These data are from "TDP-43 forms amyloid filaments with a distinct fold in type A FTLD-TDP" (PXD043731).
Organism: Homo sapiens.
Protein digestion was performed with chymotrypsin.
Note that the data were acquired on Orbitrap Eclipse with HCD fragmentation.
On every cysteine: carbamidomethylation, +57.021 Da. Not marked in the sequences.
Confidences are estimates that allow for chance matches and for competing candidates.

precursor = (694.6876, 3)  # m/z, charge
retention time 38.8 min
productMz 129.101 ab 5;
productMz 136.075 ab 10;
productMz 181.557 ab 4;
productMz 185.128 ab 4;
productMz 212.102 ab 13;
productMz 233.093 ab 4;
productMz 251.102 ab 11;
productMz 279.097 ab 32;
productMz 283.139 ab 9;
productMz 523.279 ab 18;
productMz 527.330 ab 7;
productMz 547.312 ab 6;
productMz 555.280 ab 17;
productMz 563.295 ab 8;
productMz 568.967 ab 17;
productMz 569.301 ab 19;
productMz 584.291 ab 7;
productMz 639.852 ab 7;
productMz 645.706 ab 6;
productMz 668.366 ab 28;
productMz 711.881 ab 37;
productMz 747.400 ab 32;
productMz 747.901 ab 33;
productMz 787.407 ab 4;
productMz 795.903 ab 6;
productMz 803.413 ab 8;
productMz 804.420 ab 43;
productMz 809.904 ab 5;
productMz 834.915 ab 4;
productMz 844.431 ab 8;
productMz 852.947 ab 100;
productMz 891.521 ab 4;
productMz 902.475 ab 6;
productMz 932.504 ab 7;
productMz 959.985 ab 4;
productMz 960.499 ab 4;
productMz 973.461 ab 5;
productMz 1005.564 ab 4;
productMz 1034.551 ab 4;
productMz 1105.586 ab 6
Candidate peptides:
- YDVPNASGGQAGGPQRPGRVV: confident
Formula: C88H140N30O29; Error: +0.3 ppm; Explained intensity: 78%; Bonds covered: 10 of 20; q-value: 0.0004; Protein match: Ras and Rab interactor 1 (RIN1, Q13671); Protein positions: 36-56; Peptide ends: one end was not made by the enzyme; Residues the ladder does not order: G9-Q10, A11-R16, P17-V21
Explained peaks:
ion	m/z
immonium Y	136.075
PN internal	212.102
a2	251.102
b2	279.097
PNA internal	283.139
y5	527.330
y11++	547.312
y18+++	568.967
y18+++ M+1	569.301
y13++	639.852
y14++	668.366
y15++	711.881
y16++	747.400
y16++ M+1	747.901
y17-NH3++	795.903
y17++	804.420
y18-NH3++	844.431
y18++	852.947
y8-NH3	891.521
y19++	902.475
y20++	959.985
y10-NH3	1005.564